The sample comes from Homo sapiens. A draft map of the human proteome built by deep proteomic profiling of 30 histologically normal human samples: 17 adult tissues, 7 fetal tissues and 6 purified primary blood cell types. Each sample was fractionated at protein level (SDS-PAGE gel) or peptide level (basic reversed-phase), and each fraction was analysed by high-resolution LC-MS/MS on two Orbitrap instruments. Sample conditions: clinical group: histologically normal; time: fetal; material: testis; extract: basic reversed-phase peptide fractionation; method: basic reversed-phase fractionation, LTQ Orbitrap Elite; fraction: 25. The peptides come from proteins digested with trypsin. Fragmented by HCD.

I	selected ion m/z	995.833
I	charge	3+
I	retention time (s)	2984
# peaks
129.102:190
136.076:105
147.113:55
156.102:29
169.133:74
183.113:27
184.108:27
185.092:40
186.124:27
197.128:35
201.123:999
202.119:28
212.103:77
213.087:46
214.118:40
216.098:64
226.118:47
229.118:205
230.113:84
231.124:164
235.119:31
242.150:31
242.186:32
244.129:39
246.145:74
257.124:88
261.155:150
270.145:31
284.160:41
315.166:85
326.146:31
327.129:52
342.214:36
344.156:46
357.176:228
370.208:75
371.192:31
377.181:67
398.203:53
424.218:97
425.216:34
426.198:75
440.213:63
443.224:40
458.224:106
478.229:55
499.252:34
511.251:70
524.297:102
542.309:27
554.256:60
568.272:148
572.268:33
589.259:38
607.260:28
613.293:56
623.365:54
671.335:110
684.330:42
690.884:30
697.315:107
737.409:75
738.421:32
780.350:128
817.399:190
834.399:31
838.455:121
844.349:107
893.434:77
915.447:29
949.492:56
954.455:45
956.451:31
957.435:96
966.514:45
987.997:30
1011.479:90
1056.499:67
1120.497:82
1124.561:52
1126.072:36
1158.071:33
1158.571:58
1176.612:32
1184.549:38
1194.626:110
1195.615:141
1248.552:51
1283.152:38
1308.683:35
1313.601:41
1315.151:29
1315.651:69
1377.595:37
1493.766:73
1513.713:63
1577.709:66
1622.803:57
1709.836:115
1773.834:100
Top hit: DIQTNVYIKHPVSLEQYLM(ox)EGSYNK, 0.99
Mods: oxidation on M19; Chemical formula: C133H205N33O43S; Calculated mass: 2984.4590 Da; Backbone bonds with an ion: 19 of 24; Protein match: 26S proteasome non-ATPase regulatory subunit 8 (PSMD8, P48556); Protein's organism: Homo sapiens; Measured neutral mass: 2984.477 Da
Assigned peaks: y1-H2O = 129.102 | imm(Y) = 136.076 | y1 = 147.113 | int. PV-CO = 169.133 | int. NV-CO = 186.124 | int. PV = 197.128 | a2 = 201.123 | int. QT-CO = 202.119 | int. QT-H2O = 212.103 | int. NV = 214.118 | int. TN = 216.098 | b2 = 229.118 | int. QT = 230.113 | int. HP = 235.119 | int. IQ = 242.150 | int. IK = 242.186 | y2-NH3 = 244.129 | y2 = 261.155 | int. PVS = 284.160 | int. TNV = 315.166 | int. QTN-H2O = 326.146 | int. QTN = 344.156 | b3 = 357.176 | int. LEQ = 371.192 | int. NVY = 377.181 | y3 = 424.218 | b4-H2O = 440.213 | int. QTNV = 443.224 | b4 = 458.224 | int. TNVY = 478.229 | y4 = 511.251 | int. YIKH = 542.309 | b5-H2O = 554.256 | y5 = 568.272 | b5 = 572.268 | b6 = 671.335 | y6 = 697.315 | y13-H2O 2+ = 780.350 | b7 = 834.399 | y7 = 844.349 | y8-CH4SO = 893.434 | y8 = 957.435 | y17-NH3 2+ = 1011.479 | y9-CH4SO = 1056.499 | y9 = 1120.497 | y19-CH4SO 2+ = 1126.072 | y19 2+ = 1158.071 | y19 2+ isotope = 1158.571 | y10-CH4SO = 1184.549 | b10-H2O = 1194.626 | b10-NH3 = 1195.615 | y10 = 1248.552 | y22-CH4SO 2+ = 1283.152 | y11-CH4SO = 1313.601 | y22 2+ = 1315.151 | y22 2+ isotope = 1315.651 | y11 = 1377.595 | y13-CH4SO = 1513.713 | y13 = 1577.709 | y15-CH4SO = 1709.836 | y15 = 1773.834